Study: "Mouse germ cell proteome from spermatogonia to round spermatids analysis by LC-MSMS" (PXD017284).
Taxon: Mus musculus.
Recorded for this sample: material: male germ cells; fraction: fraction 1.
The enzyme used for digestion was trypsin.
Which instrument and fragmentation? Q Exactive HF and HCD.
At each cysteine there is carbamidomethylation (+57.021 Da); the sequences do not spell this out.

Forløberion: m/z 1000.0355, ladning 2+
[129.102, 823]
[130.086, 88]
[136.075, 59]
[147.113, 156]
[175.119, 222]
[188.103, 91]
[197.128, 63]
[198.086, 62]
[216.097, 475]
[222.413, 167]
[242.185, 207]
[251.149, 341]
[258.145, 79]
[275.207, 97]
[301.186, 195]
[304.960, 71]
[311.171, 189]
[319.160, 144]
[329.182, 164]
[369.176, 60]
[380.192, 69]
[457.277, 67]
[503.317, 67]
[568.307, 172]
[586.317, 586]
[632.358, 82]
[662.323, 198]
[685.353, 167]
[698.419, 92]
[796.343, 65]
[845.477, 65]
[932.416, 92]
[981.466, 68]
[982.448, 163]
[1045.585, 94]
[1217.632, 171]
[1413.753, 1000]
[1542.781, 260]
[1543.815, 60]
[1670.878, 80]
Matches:
- NTLKEPVGDSINVEEVKK	near certain, 99%
Modified residues: none; Elemental formula: C86H147N23O31; Theoretical neutral mass: 1998.0633 Da; Share of listed intensity explained: 73%; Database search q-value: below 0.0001; Order not fixed by the main ion series: N1-T2, P6-V7, G8-D9, S10-I11, N12-V13, E15-V16
Explained peaks: y13+ (1413.753), y1-H2O+ (129.102), b5+ (586.317), b2+ (216.097), y14+ (1542.781), int. LK (242.185), a3+ (301.186), b3-H2O+ (311.171), b5-H2O+ (568.307), y11+ (1217.632), b3+ (329.182), y1+ (147.113), y2+ (275.207), y9+ (1045.585), a2+ (188.103), y1-NH3+ (130.086), y5+ (632.358), y15+ (1670.878), int. KE (258.145), y4+ (503.317), b4+ (457.277), y7+ (845.477), int. PV (197.128), b2-H2O+ (198.086), int. PVGD (369.176)